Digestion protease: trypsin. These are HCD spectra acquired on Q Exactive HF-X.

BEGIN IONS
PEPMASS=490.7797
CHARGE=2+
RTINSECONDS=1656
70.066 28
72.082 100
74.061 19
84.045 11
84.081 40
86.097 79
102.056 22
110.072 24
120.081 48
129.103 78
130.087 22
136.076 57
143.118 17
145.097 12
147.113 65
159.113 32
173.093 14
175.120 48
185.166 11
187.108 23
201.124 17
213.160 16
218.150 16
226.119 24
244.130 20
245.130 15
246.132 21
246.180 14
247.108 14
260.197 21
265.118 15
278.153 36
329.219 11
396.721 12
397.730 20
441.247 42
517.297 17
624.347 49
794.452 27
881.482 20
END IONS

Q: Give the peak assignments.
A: 72.082 immonium V | 86.097 immonium L/I | 129.103 y1-H2O | 147.113 y1 | 624.347 y5 | 120.081 immonium F | 441.247 y8^2 | 84.081 immonium K-NH3 | 159.113 a2 | 794.452 y7 | 226.119 b3-H2O | 187.108 b2 | 130.087 y1-NH3 | 881.482 y8 | 397.730 y7^2 | 244.130 b3 | 201.124 internal LS

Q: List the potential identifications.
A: VSGLSSFRK
Confidence: 0.99

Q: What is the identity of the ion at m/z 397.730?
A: The peak at m/z 397.730 is assigned to y7^2, which represents the last 7 residues (GLSSFRK), charge 2+.

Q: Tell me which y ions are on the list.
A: y1, y5, y7 and y8.

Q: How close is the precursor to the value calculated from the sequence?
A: The m/z should be 490.7798 in theory, so the error is -0.2 ppm.